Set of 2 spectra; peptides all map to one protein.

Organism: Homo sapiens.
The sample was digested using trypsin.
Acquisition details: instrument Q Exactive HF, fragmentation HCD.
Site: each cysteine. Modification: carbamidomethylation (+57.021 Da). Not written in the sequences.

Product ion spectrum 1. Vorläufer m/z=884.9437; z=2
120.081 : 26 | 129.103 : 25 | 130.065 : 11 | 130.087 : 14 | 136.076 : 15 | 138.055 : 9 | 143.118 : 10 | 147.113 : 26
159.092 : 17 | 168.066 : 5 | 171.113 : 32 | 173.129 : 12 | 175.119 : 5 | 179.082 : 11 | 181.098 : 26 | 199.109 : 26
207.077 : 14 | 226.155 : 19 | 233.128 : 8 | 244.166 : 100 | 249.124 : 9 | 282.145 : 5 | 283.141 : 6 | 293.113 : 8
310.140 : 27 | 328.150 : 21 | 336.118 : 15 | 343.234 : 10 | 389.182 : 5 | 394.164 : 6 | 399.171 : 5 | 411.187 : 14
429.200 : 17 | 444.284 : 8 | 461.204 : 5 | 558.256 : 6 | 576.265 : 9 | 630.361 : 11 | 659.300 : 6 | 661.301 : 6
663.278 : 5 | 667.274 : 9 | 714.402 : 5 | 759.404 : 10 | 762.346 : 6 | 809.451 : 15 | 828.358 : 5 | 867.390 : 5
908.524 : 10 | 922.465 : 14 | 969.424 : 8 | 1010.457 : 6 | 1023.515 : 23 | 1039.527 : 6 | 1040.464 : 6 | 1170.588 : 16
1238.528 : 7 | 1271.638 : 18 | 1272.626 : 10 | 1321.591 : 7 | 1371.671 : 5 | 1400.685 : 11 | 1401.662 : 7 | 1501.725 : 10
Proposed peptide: VAPTETFTYEWTVPK
Match confidence: 99%
Peak annotations:
147.11 → y1
244.17 → y2
343.23 → y3
444.28 → y4
630.36 → y5
759.40 → y6
922.47 → y7
1023.52 → y8
1170.59 → y9
1271.64 → y10
1400.69 → y11
1501.73 → y12
171.11 → b2
129.10 → y1-H2O
130.09 → y1-NH3
226.16 → y2-H2O
143.12 → a2
181.10 → int. PT-H2O
199.11 → int. PT
249.12 → int. TF
293.11 → int. YE
310.14 → int. PTE-H2O
328.15 → int. PTE
394.16 → int. TYE
429.20 → int. PTET
576.27 → int. PTETF
120.08 → F immonium
136.08 → Y immonium
159.09 → W immonium

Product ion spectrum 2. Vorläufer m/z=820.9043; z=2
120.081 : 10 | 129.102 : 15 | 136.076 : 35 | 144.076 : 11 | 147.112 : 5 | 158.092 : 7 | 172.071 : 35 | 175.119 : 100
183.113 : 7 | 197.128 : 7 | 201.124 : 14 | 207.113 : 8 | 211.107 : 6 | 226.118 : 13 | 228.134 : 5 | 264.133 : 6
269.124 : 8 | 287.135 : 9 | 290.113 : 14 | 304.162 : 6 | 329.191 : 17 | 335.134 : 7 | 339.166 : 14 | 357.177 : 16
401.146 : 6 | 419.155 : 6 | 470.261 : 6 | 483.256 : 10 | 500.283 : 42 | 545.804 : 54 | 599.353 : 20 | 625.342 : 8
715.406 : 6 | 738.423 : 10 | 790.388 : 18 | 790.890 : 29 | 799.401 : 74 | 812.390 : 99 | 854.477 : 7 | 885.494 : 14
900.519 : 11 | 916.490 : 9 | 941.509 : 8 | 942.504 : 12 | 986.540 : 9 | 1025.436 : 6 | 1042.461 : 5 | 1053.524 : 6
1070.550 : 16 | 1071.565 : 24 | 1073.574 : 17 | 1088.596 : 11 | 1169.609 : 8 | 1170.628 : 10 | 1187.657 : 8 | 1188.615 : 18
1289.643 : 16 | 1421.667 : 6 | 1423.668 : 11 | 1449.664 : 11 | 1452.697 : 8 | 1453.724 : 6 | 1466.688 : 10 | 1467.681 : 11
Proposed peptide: [Carbamyl]-QYTDSTFRVPVER
Match confidence: 90%
Peak annotations:
175.12 → y1
304.16 → y2
500.28 → y4
599.35 → y5
545.80 → y9^2+
172.07 → b1
335.13 → b2
1042.46 → b8
1466.69 → b12
158.09 → y1-NH3
287.14 → y2-NH3
483.26 → y4-NH3
738.42 → y6-NH3
885.49 → y7-NH3
986.54 → y8-NH3
1073.57 → y9-NH3
1289.64 → y11-NH3
1452.70 → y12-NH3
419.16 → b3-NH3
1025.44 → b8-NH3
1449.66 → b12-NH3
144.08 → a1
812.39 → prec-NH3^2+
197.13 → int. VP
120.08 → F immonium
136.08 → Y immonium
1467.68 → b12 M+1

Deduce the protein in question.
Ceruloplasmin (CP, P00450).

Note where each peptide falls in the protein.
VAPTETFTYEWTVPK (509-523), QYTDSTFRVPVER (786-798).

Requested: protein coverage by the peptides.
That is 28 of 1065 residues, so 3%.